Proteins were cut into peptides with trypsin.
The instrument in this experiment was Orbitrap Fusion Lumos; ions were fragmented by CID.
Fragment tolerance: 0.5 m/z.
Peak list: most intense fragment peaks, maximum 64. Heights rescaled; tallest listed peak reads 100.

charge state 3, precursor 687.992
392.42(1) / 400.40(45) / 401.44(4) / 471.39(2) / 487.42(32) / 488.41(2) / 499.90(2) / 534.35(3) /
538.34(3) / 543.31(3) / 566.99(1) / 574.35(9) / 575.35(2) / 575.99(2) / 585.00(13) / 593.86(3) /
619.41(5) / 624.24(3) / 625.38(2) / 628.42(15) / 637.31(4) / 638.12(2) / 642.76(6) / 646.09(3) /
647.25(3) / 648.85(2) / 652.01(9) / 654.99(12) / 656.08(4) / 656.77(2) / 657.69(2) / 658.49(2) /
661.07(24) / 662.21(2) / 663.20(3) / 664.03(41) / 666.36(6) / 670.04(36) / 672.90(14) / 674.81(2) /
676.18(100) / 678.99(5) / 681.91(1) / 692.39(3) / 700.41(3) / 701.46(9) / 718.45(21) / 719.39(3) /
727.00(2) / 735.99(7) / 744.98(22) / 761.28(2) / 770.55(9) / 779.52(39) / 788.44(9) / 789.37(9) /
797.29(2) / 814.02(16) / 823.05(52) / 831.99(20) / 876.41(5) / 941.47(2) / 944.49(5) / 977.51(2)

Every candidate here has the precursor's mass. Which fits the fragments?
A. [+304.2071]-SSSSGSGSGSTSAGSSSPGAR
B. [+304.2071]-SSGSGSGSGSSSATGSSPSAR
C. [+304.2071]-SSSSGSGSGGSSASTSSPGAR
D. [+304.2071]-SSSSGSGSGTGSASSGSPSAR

Answer: A

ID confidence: very high
Interpreted peaks:
  823.05 b17-H2O^2+
  400.40 y4
  664.03 b13-H2O^2+
  779.52 b16-H2O^2+ or b6-H2O
  487.42 y5
  744.98 b15^2+
  718.45 y8
  831.99 b17^2+
  628.42 b12-H2O^2+
  672.90 b13^2+
  585.00 b11-H2O^2+
  701.46 b14^2+ or y8-NH3
  574.35 y6
  788.44 b16^2+
  876.41 y10
  944.49 b20^2+
  637.31 b12^2+
  401.44 y4 13C
  538.34 a3
  543.31 b10^2+
  719.39 y8 13C
  593.86 b11^2+
  700.41 y8-H2O
  488.41 y5 13C
  941.47 b8
  575.35 y6 13C